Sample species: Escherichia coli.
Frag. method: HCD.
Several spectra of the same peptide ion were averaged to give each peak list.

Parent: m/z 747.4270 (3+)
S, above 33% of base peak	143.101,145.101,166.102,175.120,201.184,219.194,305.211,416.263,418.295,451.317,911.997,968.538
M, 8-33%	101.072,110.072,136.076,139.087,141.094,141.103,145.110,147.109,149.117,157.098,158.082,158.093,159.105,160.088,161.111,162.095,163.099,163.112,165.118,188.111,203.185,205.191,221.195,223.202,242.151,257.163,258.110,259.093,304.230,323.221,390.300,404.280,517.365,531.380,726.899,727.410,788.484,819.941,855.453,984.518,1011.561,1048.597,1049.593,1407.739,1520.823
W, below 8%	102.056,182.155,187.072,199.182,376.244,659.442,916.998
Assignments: 418.295 [b1], 416.263 [y4], 175.120 [y1], 305.211 [tag ion], 911.997 [y17++], 984.518 [y9], 855.453 [y16++], 390.300 [a1], 531.380 [b2], 788.484 [b5], 726.899 [y13++], 258.110 [int(AGE)], 819.941 [y15++], 257.163 [y2-NH3], 727.410 [y13++ 13C], 101.072 [immonium Q], 158.093 [y1-NH3], 242.151 [int(IAG)], 102.056 [immonium E], 659.442 [b4]
Proposed peptides:
1. [iTRAQ8plex]-IIAGEIQARPEQVDAAVR, 0.90
Elemental formula: C90[13C]7H166N29[15N]O30
Explained intensity: 38%
Organism: Escherichia coli
Order taken from the database: I6-R9, P10-D14, A15-V17